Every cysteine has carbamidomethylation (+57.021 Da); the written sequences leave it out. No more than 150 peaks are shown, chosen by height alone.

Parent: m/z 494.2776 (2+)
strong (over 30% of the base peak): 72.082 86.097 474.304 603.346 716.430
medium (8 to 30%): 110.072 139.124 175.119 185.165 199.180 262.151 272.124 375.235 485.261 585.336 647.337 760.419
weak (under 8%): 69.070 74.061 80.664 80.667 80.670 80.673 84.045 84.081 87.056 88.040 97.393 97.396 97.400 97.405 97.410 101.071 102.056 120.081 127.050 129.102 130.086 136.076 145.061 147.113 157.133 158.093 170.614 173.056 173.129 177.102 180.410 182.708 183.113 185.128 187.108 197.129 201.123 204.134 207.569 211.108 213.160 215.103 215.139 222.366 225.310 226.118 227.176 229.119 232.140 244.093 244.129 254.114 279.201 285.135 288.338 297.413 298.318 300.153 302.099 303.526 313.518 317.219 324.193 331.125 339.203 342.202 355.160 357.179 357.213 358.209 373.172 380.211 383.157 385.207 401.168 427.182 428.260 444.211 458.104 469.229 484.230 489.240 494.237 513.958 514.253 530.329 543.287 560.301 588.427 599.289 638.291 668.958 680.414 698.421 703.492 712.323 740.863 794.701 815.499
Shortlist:
* GDVIEVISR | secure
Theoretical neutral mass: 986.5397 Da | Mass error: +1.0 ppm | Intensity explained: 74% | Cleavages seen: 7 of 8 | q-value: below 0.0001 | Source protein: Growth factor receptor-bound protein, putative (G4M1G7) | Position in protein: 196-204 | Protein's organism: Schistosoma mansoni | Observed mass: 986.541 Da | Stretches of unproven order: G1-D2
Ion assignments:
mz,ion
175.12,y1
262.15,y2
375.24,y3
474.30,y4
603.35,y5
716.43,y6
815.50,y7
173.06,b2
272.12,b3
385.21,b4
514.25,b5
158.09,y1-NH3
358.21,y3-NH3
585.34,y5-H2O
698.42,y6-H2O
254.11,b3-H2O
145.06,a2
244.13,a3
357.21,a4
173.13,internal-IS-CO
183.11,internal-IS-H2O
185.17,internal-VI-CO
187.11,internal-DV-CO
201.12,internal-IS
211.11,internal-EV-H2O
213.16,internal-VI
215.10,internal-DV
229.12,internal-EV
324.19,internal-VIE-H2O
342.20,internal-VIE
72.08,Imm-V
84.05,Imm-E-H2O
86.10,Imm-L/I
88.04,Imm-D
102.06,Imm-E

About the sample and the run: Taxonomy: Schistosoma mansoni. The peptides result from digestion with trypsin.